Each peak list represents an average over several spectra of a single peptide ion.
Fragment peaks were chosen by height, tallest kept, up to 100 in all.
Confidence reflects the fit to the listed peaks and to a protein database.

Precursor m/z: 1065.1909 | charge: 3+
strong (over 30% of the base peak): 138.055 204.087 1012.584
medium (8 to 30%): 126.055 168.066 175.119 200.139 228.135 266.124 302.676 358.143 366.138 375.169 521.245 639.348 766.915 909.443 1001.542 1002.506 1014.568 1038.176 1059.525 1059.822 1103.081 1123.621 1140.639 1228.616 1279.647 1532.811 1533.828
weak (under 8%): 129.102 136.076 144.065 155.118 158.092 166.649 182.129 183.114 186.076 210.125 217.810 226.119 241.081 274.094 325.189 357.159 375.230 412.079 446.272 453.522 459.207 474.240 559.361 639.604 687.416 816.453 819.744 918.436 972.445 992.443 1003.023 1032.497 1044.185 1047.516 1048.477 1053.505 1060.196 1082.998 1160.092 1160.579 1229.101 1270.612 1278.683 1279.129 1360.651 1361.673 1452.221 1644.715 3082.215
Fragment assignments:
ion	m/z
y1 +R	175.119
y3 +SL	375.230
y4 +A	446.272
y5 +I	559.361
y6 +Q	687.416
y7 +E	816.453
y9 +PV	1012.584
y10 +Q	1140.639
y11++ +H	639.348
y14 +GPT	1532.811
y14++	766.915
y19++	1002.506
y22++ +DSI	1160.092
y23++ +H	1228.616
y24++ +T	1279.129
b2 +QV	228.135
b3 +M(ox)	375.169
b4 +V	474.240
b12	1360.651
y1-NH3	158.092
y10-NH3	1123.621
y24-NH3++	1270.612
b2-H2O	210.125
b3-H2O	357.159
b3-NH3	358.143
b8-H2O	972.445
b15-NH3	1644.715
b20-NH3++	1082.998
a2	200.139
precursor-NH3+++	1059.525
QP internal	226.119
HQ internal	266.124
QPV internal	325.189
imm(Y)	136.076
y19++ M+1	1003.023
y22++ M+1	1160.579
y23++ M+1	1229.101
y24++ M+1	1279.647
b12 M+1	1361.673
y14 M+1	1533.828
Match: QVM(ox)VYTHDSIGLGEDGPTHQPVEQIASLR
Probability: 99%
PTMs: oxidation on M3 | Backbone bonds with an ion: 18 of 28

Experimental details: Sampled organism(s): Escherichia coli. MS/MS fragmentation: HCD.